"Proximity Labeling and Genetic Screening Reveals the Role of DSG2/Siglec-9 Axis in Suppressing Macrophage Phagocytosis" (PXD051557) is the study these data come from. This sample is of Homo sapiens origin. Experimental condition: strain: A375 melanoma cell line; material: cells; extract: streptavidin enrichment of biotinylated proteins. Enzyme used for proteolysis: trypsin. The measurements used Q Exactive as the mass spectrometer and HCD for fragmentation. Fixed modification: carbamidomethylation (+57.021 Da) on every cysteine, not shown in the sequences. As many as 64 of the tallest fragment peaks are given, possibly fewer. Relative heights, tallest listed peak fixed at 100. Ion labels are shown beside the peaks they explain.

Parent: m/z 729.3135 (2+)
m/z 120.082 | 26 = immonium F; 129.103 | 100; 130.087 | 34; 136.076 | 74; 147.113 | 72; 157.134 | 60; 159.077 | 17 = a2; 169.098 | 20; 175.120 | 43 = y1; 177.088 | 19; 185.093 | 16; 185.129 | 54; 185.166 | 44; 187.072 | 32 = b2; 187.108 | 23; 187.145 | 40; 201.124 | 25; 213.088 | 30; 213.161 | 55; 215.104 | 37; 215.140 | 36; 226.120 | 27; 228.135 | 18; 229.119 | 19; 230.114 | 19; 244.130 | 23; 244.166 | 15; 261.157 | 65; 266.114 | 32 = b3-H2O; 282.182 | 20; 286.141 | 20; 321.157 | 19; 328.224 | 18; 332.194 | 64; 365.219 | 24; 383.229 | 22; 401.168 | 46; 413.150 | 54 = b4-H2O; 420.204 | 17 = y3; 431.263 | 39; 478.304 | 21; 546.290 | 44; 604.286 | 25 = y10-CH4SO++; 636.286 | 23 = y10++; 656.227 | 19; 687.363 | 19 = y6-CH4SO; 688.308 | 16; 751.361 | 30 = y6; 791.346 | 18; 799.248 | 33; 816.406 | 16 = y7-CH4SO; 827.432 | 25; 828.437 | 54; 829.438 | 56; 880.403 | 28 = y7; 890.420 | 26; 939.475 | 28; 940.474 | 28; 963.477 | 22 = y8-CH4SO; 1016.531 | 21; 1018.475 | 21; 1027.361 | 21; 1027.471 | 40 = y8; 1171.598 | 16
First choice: EGPM(+15.99)FEAM(+15.99)IMNR (probable)
Modified residues: oxidation on M4 and oxidation on M8
Chemical formula: C60H96N16O20S3
Calculated monoisotopic mass: 1456.6149 Da
Mass error: -1.7 ppm
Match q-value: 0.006
Protein's organism: Homo sapiens
Neutral mass: 1456.612 Da
Residues whose order the peaks leave open: E1-G2, P3-M4, A7-I9, M10-N11